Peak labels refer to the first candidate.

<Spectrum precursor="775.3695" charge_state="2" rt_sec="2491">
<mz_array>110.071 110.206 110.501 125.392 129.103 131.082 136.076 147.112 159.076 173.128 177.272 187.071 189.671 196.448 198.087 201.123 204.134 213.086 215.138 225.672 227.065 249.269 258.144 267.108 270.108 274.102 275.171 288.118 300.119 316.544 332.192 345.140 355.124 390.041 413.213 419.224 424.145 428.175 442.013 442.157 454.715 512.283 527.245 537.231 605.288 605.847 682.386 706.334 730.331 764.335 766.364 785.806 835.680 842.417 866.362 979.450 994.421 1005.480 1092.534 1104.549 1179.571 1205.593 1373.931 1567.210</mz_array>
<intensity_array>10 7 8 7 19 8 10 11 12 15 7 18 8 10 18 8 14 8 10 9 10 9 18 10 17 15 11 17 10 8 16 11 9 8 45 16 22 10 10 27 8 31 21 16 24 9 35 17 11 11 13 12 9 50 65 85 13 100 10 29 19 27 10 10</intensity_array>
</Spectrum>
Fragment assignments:
- 147.112: y1+ +K
- 413.213: y3+ +HE
- 512.283: y4+ +V
- 682.386: y6+ +GL
- 842.417: y7+ +C(cam)
- 1005.480: y8+ +Y
- 1104.549: y9+ +V
- 1205.593: y10+ +T
- 159.076: b2+ +AS
- 345.140: b4+ +GE
- 129.103: y1-H2O+
- 258.144: y2-H2O+
- 198.087: b3-H2O+
- 428.175: b5-H2O+
- 527.245: b6-H2O+
- 131.082: a2+
- 766.364: prec-H2O++
- 270.108: internal GET-H2O
- 274.102: internal SGE
- 288.118: internal GET
- 110.071: immonium H
- 136.076: immonium Y
Best hit: ASGETVYC(cam)GLVHEK
Probability correct: 99%
Modified residues: carbamidomethylation on C8; Molecular formula: C66H104N18O23S; Calculated monoisotopic mass: 1548.7242 Da; Precursor mass error: +0.1 ppm; Share of listed intensity explained: 46%; Bond coverage: 9 of 13; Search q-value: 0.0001; Protein: 60S ribosomal protein L18a (RPL18A, A0A671WMB1); Residues: 57-70; Taxon: Sparus aurata; Residues the ladder does not order: A1-S2, G3-E4, G9-L10, H12-E13

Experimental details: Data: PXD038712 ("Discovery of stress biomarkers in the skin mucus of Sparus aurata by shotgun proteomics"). Sample origin: Sparus aurata. Sample conditions: material: skin mucus; treatment: hypoxia. Proteolysis: trypsin. Instrument for these spectra: Q Exactive.